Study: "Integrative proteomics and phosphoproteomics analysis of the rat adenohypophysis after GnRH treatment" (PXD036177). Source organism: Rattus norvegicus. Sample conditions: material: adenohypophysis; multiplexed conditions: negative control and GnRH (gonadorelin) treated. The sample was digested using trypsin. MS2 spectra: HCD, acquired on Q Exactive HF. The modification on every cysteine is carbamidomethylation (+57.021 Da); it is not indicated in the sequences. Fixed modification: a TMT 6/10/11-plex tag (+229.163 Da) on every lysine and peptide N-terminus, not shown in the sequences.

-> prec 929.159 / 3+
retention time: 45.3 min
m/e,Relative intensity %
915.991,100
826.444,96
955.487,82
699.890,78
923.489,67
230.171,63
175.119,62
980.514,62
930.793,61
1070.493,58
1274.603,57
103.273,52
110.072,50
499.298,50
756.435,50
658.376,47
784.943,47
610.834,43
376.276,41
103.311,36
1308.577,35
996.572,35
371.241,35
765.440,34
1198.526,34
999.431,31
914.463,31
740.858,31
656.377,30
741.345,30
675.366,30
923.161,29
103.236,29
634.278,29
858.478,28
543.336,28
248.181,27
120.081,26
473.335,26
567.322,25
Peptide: VLRPPGGGSNFSLGFDEPTEQPVR
Probability: 0.90
Calculated mass: 2784.4398 Da
Bonds covered: 10 of 23
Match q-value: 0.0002
Measured neutral mass: 2784.455 Da
Annotation:
  120.08 imm. F
  175.12 y1+
  230.17 intact tag
  371.24 y3+
  499.30 y4+
  656.38 b11++
  699.89 b12++
  756.44 b13++
  784.94 b14++
  826.44 y7+
  858.48 b15++
  915.99 b16++
  923.16 p-H2O+++
  923.49 p-NH3+++
  955.49 y8+
  980.51 b17++
  1274.60 y11+